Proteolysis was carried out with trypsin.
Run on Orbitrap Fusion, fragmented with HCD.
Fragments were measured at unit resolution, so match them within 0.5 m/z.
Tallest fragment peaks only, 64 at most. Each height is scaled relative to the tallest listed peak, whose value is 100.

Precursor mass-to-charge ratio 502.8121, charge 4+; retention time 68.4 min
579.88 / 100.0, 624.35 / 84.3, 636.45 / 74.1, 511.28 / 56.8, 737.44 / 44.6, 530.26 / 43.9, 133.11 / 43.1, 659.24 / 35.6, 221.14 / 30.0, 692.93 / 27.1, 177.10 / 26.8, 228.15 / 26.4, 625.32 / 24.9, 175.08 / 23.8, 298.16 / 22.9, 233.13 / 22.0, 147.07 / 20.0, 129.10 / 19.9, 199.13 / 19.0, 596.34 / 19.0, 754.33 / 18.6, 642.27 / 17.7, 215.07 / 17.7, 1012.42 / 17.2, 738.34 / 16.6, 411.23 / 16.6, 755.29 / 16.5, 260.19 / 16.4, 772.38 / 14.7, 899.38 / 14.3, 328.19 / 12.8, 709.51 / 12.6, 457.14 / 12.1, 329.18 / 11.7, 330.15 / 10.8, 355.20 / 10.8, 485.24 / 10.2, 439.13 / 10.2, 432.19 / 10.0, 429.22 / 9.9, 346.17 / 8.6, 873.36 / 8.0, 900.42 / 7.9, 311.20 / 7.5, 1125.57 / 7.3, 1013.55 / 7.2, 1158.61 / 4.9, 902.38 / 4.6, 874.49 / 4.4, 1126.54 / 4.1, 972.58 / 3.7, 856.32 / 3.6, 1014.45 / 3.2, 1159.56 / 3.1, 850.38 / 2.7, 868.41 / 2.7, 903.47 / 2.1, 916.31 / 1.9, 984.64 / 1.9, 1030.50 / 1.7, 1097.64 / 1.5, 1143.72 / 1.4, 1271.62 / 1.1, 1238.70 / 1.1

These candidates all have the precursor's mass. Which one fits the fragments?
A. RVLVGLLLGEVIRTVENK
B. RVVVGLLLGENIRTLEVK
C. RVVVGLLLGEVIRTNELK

C
The matched b and y ions number 4 for A, 13 for B and 15 for C.

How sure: firm, 99%
Peak labels: {"y10++": 579.88, "b6": 624.35, "y11++": 636.45, "b5": 511.28, "b7": 737.44, "y12++": 692.93, "a2 or b4++": 228.15, "b6 M+1": 625.32, "y1": 147.07, "a1 or y1-H2O": 129.10, "a6": 596.34, "b7 M+1": 738.34, "y2": 260.19, "a7": 709.51, "b3": 355.20, "y4-H2O": 485.24, "y7": 873.36, "y10": 1158.61, "y7 M+1": 874.49, "y8": 972.58, "y7-NH3": 856.32, "y10 M+1": 1159.56, "b8": 850.38, "y11": 1271.62}